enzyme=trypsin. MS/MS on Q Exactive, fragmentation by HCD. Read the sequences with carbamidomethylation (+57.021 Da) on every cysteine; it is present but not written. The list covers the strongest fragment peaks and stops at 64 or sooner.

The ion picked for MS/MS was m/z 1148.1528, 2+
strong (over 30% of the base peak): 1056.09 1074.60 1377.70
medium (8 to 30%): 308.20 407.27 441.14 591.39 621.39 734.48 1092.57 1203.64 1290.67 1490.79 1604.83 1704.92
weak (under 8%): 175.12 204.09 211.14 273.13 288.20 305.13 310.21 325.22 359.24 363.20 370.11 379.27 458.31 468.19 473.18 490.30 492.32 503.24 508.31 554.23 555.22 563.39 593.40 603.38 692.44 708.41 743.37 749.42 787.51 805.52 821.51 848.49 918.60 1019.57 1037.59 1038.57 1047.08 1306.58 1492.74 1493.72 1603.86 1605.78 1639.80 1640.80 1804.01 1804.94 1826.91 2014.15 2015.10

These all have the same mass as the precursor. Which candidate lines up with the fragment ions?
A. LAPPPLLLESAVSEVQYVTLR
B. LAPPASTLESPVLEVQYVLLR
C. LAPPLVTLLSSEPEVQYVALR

Option C. The b and y ions that match come to 4 for A, 6 for B and 21 for C.

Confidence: 0.99
Assigned peaks:
- y1, 175.12
- PL internal, 211.14
- y2, 288.20
- PPL internal, 308.20
- PLV internal, 310.21
- y3, 359.24
- PPLV internal, 407.27
- y4, 458.31
- b5, 492.32
- PPLVT internal, 508.31
- a6, 563.39
- b6, 591.39
- PPLVTL internal, 621.39
- b7, 692.44
- y6, 749.42
- b8-18, 787.51
- b8, 805.52
- y7, 848.49
- b9, 918.60
- y19-18^2+, 1047.08
- y19^2+, 1056.09
- y9, 1074.60
- y10, 1203.64
- y11, 1290.67
- y12, 1377.70
- y13, 1490.79
- y14, 1603.86
- y15, 1704.92
- y16, 1804.01
- y18, 2014.15